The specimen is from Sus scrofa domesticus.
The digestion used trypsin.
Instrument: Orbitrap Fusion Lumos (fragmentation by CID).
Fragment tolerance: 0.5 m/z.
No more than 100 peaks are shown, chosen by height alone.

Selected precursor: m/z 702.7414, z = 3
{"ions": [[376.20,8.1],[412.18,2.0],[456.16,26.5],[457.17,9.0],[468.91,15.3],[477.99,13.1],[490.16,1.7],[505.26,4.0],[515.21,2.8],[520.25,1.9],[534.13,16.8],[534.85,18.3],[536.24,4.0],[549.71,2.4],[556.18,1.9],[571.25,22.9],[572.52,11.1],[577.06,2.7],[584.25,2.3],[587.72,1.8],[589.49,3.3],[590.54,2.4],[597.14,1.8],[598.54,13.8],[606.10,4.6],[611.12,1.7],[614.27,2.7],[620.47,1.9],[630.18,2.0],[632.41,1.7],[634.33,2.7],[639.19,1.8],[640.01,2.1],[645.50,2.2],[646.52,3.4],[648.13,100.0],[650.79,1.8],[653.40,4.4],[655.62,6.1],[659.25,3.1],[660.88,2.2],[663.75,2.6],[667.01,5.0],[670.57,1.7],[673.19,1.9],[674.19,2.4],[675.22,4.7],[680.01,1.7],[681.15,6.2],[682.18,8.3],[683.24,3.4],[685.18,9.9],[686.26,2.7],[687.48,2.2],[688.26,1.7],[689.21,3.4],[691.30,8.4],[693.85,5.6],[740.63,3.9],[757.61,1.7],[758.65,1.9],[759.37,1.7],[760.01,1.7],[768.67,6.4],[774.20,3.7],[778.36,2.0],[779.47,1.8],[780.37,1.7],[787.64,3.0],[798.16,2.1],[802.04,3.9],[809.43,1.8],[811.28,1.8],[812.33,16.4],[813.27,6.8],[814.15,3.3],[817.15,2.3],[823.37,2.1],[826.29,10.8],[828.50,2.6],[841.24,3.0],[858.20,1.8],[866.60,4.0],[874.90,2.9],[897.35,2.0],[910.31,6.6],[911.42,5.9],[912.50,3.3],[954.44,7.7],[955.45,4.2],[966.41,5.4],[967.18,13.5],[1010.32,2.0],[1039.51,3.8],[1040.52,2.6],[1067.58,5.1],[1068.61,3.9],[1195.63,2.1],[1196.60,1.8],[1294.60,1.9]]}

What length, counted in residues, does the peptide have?
Length: 17 residues.

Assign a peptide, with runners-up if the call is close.
* [TMT6plex]-LGDPQTLLQVLQDPALR (99%)

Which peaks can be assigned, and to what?
mz,ion
648.13,b10²⁺
456.16,y4
571.25,y5
534.13,b8²⁺
812.33,y7
598.54,b9²⁺
826.29,b13²⁺
457.17,y4+i
682.18,y6-NH3
954.44,b7
813.27,y7+i
1067.58,b8
955.45,b7+i
1068.61,b8+i
1039.51,y9
683.24,y6-NH3+i
515.21,b3
1040.52,y9+i
823.37,b6-H2O
1195.63,b9
1196.60,b9+i